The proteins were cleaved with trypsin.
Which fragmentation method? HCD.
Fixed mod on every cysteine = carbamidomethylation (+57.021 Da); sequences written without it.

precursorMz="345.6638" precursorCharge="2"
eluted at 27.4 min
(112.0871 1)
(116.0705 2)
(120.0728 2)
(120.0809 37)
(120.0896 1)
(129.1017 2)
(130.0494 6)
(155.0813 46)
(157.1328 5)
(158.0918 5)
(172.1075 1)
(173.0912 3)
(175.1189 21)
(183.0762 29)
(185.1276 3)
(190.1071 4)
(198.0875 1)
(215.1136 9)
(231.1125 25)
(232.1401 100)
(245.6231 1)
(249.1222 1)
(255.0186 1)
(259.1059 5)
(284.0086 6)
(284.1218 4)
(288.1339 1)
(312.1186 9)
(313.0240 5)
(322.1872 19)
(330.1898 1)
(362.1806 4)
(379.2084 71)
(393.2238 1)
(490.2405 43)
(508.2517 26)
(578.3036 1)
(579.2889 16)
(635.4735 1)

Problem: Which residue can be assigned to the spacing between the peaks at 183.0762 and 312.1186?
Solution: The step is 129.0424; glutamate (E) has residue mass 129.0426 and matches it.

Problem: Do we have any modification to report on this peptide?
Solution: Yes, the peptide has cyclisation to pyroglutamate on the N-terminus.

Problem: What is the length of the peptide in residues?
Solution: 6 residues.

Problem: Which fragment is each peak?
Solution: 175.1189 y1+ +R; 232.1401 y2+ +G; 379.2084 y3+ +F; 508.2517 y4+ +E; 579.2889 y5+ +A; 183.0762 b2+ +(-17.03)-QA; 312.1186 b3+ +E; 158.0918 y1-NH3+; 215.1136 y2-NH3+; 362.1806 y3-NH3+; 490.2405 y4-H2O+; 245.6231 y4-H2O++; 155.0813 a2+; 284.1218 a3+; 112.0871 imm. R-NH3; 120.0809 imm. F

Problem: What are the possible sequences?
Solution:
1) (-17.03)-QAEFGR (near certain, 99%)

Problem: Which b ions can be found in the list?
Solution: b2 and b3.